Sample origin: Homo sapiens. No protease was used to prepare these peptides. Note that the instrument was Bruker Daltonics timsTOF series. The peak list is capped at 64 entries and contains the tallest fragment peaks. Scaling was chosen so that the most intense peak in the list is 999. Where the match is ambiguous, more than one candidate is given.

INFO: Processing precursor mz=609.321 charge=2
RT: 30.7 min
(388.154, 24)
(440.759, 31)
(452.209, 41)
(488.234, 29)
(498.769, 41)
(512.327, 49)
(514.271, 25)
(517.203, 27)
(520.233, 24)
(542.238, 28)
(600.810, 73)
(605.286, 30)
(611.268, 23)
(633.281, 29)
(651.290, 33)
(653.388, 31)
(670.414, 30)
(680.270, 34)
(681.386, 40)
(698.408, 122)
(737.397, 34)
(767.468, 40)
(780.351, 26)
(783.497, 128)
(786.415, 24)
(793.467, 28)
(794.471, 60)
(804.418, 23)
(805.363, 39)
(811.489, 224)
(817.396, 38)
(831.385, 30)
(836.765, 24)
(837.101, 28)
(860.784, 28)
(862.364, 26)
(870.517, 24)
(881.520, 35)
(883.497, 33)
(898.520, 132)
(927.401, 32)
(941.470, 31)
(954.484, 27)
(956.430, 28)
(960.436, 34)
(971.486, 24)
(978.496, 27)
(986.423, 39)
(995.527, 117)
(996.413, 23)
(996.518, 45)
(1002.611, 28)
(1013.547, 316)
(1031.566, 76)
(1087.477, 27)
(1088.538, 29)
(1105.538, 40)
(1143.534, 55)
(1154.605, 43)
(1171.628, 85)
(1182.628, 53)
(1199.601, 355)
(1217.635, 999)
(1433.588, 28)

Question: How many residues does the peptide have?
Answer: Residues: 9.

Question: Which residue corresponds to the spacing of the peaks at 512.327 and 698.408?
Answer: For a gap of 186.081, the match is tryptophan (W), with residue mass 186.079.

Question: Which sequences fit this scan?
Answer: QVRKWISDW (99%)

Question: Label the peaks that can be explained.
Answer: 440.759 b7-H2O²⁺; 498.769 b8-NH3²⁺; 512.327 b4; 520.233 y4; 600.810 p-NH3²⁺; 670.414 a5; 698.408 b5; 783.497 a6; 811.489 b6; 870.517 a7; 898.520 b7; 995.527 b8-H2O; 996.518 b8-NH3; 1013.547 b8; 1217.635 p